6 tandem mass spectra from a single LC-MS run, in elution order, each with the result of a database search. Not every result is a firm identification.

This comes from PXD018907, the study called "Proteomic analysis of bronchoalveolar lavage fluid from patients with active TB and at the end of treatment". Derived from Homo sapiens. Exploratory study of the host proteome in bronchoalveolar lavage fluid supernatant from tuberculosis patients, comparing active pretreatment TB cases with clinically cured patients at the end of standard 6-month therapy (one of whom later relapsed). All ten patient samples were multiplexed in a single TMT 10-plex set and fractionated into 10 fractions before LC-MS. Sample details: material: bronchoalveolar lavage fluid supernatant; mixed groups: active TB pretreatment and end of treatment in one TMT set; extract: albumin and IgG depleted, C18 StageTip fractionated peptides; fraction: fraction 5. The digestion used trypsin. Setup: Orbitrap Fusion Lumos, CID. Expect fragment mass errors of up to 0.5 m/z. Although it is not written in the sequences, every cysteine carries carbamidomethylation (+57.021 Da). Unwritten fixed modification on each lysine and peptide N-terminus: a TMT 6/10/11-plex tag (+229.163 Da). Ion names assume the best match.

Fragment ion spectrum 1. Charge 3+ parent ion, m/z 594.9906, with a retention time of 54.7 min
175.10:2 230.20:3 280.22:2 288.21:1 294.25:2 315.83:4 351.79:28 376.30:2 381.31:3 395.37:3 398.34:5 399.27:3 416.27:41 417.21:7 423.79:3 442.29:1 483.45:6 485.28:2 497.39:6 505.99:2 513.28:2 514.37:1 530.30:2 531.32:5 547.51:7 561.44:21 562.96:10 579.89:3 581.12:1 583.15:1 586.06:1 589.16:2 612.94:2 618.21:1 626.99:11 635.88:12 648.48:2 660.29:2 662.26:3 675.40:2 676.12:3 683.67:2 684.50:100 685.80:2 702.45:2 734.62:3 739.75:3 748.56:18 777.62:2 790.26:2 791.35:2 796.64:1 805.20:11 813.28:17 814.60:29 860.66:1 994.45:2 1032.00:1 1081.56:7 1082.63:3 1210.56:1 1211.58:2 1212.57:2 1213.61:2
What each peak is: {"y3": 416.27, "y4": 531.32, "y5": 662.26, "y6": 790.26, "y8": 994.45, "y9": 1081.56, "b2++": 351.79, "b3++": 395.37, "b4++": 423.79, "b5++": 497.39, "b6++": 561.44, "b7++": 626.99, "b8++": 684.50, "b9++": 748.56, "b10++": 805.20, "y3-H2O": 398.34, "y4-H2O": 513.28, "b8-H2O++": 675.40, "y3 isotope": 417.21, "y9 isotope": 1082.63}
Call: KDSGFQMN[Deamidated]QLR, fairly confident

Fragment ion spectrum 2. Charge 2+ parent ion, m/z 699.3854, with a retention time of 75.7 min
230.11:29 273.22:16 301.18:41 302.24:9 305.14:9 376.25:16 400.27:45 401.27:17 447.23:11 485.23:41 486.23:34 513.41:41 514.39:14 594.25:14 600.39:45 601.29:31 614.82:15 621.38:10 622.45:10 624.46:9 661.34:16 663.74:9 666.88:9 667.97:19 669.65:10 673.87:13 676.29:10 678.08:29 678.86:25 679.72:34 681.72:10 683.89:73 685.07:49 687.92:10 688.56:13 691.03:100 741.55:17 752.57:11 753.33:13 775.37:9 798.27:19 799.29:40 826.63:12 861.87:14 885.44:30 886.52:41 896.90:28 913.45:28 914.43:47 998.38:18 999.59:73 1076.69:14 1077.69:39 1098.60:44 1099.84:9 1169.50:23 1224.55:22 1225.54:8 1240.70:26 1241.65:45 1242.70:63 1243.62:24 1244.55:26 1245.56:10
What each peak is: {"y3": 485.23, "y6": 798.27, "y7": 885.44, "y8": 998.38, "b1": 301.18, "b2": 400.27, "b3": 513.41, "b4": 600.39, "b7": 913.45, "b8": 1076.69, "y2-NH3": 305.14, "a1": 273.22, "b2 isotope": 401.27, "b3 isotope": 514.39}
Call: AVLSPSEYFR, confident

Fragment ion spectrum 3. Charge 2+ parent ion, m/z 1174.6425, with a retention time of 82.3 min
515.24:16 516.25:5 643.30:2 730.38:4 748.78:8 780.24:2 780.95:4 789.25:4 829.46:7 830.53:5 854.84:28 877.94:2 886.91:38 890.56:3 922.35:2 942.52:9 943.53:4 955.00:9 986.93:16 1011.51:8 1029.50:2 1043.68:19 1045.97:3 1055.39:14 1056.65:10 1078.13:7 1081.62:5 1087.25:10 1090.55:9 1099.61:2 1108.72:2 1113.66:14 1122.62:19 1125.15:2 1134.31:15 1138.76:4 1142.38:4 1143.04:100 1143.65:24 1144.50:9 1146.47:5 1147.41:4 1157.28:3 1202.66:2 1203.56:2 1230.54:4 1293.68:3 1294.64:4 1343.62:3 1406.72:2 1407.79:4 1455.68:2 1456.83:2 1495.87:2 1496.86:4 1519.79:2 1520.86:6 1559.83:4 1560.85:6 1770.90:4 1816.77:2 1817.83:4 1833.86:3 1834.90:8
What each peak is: {"y8": 789.25, "y10": 1293.68, "y11": 1406.72, "y12": 1519.79, "y15": 1833.86, "b3": 515.24, "b4": 643.30, "b5": 730.38, "b6": 829.46, "b7": 942.52, "b8": 1055.39, "b9": 1202.66, "b10": 1559.83, "b12++": 886.91, "b3 isotope": 516.25, "b6 isotope": 830.53, "b7 isotope": 943.53}
Call: AVDQSVLLM[Oxidation]KPDAELSAS, confident

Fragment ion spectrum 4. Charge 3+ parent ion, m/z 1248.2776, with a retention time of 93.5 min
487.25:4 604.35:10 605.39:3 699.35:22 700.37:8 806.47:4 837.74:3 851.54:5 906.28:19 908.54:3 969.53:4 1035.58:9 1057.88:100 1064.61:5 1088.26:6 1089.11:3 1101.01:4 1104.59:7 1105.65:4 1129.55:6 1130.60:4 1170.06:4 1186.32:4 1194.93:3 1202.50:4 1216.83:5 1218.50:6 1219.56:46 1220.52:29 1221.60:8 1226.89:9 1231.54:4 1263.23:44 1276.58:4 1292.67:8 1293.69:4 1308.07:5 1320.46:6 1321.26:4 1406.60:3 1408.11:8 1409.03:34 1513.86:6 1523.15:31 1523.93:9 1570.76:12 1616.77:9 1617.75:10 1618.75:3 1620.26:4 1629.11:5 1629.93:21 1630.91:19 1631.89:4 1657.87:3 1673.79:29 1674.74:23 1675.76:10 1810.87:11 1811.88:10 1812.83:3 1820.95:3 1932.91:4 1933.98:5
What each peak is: {"y3": 604.35, "y5": 806.47, "y6": 969.53, "y7": 1129.55, "y8": 1292.67, "y11": 1616.77, "y12": 1673.79, "y13": 1810.87, "y13++": 906.28, "y16++": 1101.01, "y25++": 1523.15, "b5": 699.35, "b9": 1104.59, "b10": 1219.56, "b11": 1276.58, "b17": 1932.91, "b18++": 1035.58, "b21++": 1170.06, "y25-H2O++": 1513.86, "b10-NH3": 1202.50, "y3 isotope": 605.39, "b5 isotope": 700.37, "b9 isotope": 1105.65, "y7 isotope": 1130.60, "b10 isotope": 1220.52, "y8 isotope": 1293.69, "y11 isotope": 1617.75, "y12 isotope": 1674.74, "y13 isotope": 1811.88, "b17 isotope": 1933.98}
Call: SLGPN[Deamidated]SCSAN[Deamidated]GPGLYLIHGPNLYCYSDVEK, leaning or SLGPN[Deamidated]SCSANGPGLYLIHGPN[Deamidated]LYCYSDVEK, doubtful or SLGPNSCSAN[Deamidated]GPGLYLIHGPN[Deamidated]LYCYSDVEK, doubtful

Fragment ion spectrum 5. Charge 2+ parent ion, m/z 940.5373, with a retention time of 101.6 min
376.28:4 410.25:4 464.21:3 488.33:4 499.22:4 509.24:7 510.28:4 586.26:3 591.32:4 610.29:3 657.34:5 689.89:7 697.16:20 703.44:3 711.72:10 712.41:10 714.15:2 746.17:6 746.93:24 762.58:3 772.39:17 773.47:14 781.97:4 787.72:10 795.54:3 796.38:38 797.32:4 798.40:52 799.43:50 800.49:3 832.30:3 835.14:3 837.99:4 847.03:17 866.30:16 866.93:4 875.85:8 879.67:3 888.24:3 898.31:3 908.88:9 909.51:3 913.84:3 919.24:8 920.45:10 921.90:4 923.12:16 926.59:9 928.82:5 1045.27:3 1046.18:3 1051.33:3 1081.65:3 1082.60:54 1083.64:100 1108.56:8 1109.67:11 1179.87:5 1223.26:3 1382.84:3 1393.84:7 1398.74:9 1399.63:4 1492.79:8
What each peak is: {"y5": 488.33, "y8": 798.40, "y11": 1108.56, "b3": 499.22, "b4": 586.26, "b5": 657.34, "b6": 772.39, "b9": 1082.60}
Call: VAVSADPNVPNVVVTGL, leaning

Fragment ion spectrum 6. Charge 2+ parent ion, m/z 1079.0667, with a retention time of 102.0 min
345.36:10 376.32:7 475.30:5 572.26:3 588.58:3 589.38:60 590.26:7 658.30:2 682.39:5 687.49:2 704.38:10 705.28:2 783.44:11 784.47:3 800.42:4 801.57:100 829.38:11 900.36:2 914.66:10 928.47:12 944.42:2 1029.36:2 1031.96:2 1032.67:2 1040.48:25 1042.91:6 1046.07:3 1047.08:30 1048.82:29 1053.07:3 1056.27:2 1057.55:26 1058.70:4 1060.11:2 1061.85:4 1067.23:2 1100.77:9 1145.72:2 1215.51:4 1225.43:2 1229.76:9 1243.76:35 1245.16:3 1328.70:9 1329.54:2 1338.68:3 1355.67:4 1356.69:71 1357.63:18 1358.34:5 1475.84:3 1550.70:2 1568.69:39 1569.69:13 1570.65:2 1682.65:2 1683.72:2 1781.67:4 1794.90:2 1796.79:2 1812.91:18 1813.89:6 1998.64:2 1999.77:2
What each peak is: {"y1": 376.32, "y2": 475.30, "y3": 589.38, "y4": 704.38, "y5": 801.57, "y6": 914.66, "y7": 1100.77, "y8": 1229.76, "y9": 1328.70, "y10": 1475.84, "y13": 1812.91, "b1": 345.36, "b4": 682.39, "b5": 829.38, "b6": 928.47, "b7": 1057.55, "b8": 1243.76, "b9": 1356.69, "b11": 1568.69, "b13": 1781.67, "y3-NH3": 572.26, "y5-H2O": 783.44, "y13-H2O": 1794.90, "b7-NH3": 1040.48, "b9-H2O": 1338.68, "b11-H2O": 1550.70, "a6": 900.36, "a8": 1215.51, "y3 isotope": 590.26, "y4 isotope": 705.28, "b7 isotope": 1058.70, "y9 isotope": 1329.54, "b9 isotope": 1357.63, "b11 isotope": 1569.69, "y13 isotope": 1813.89}
Call: N[Deamidated]SSYFVEWIPN[Deamidated]NVK, fairly confident or N[Deamidated]SSYFVEWIPNN[Deamidated]VK, doubtful